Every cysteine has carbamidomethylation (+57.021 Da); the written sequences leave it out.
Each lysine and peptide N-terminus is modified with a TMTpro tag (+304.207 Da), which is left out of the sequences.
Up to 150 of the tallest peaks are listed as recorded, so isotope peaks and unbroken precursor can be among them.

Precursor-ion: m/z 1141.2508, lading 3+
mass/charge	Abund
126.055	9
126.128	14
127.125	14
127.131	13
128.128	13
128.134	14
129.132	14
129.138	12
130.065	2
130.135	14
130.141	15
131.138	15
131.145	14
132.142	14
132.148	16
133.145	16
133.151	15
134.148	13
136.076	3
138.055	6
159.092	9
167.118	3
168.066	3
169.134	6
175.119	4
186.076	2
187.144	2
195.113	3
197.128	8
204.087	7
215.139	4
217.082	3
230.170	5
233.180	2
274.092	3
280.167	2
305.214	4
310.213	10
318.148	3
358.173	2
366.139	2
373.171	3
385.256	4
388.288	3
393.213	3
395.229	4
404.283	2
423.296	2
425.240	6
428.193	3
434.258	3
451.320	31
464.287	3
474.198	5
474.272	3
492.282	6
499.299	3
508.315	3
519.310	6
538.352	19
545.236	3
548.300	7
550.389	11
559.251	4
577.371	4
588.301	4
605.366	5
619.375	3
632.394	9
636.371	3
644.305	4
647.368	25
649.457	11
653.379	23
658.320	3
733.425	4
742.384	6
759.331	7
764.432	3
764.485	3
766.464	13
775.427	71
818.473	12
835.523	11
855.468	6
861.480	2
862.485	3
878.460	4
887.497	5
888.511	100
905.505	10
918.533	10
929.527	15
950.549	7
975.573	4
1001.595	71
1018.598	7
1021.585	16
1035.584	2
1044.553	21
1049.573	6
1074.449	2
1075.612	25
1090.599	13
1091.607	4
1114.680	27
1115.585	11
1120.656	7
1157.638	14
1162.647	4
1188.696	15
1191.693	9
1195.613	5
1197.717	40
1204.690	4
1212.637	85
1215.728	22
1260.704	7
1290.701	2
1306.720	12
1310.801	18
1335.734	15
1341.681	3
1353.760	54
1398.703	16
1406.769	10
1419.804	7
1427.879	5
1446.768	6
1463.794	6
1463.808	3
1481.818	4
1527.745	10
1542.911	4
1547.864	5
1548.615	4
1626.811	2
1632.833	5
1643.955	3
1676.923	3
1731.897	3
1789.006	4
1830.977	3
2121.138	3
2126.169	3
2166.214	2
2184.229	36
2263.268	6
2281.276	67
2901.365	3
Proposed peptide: VDIWSLGIM[+15.9949]AIEM[+15.9949]VEGEPPYLNENPLR
How sure: 0.99
Could also be: nothing close
Chemical formula: C147[13C]7H242N34[15N]2O47S2; Precursor mass error: +1.0 ppm; Explained intensity: 32%; Bonds covered: 21 of 26; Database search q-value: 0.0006; Precursor neutral mass: 3420.731 Da; Residues whose order the peaks leave open: I11-M13, P19-Y20, N22-E23, P25-L26
What each peak is: y1 = 175.119, y3 = 385.256, y4 = 499.299, y6 = 742.384, y7 = 855.468, y9 = 1115.585, y10 = 1212.637, y11 = 1341.681, y12 = 1398.703, y13 = 1527.745, y14 = 1626.811, b1 = 404.283, b2 = 519.310, b3 = 632.394, b4 = 818.473, b5 = 905.505, b6 = 1018.598, b7 = 1075.612, b8 = 1188.696, b9 = 1335.734, b10 = 1406.769, y10-NH3 = 1195.613, b5-H2O = 887.497, int. GIM[+15.9949] = 318.148, int. PPY = 358.173, Imm-Y = 136.076, Imm-W = 159.092, tag ion = 305.214, tag reporter = 126.128, tag reporter = 127.125, tag reporter = 127.131, tag reporter = 128.128, tag reporter = 128.134, tag reporter = 129.132, tag reporter = 129.138, tag reporter = 130.135, tag reporter = 130.141, tag reporter = 131.138, tag reporter = 131.145, tag reporter = 132.142, tag reporter = 132.148, tag reporter = 133.145, tag reporter = 133.151, tag reporter = 134.148

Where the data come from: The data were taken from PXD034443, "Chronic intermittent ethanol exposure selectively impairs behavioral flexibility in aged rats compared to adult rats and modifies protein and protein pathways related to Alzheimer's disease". Species: Rattus norvegicus. Sample details: material: hippocampus; time: young adult (8 weeks old at start); tmt mix: ethanol gavage and water gavage rats; fraction: 4. Protein cleavage by trypsin. MS/MS acquired on Q Exactive HF.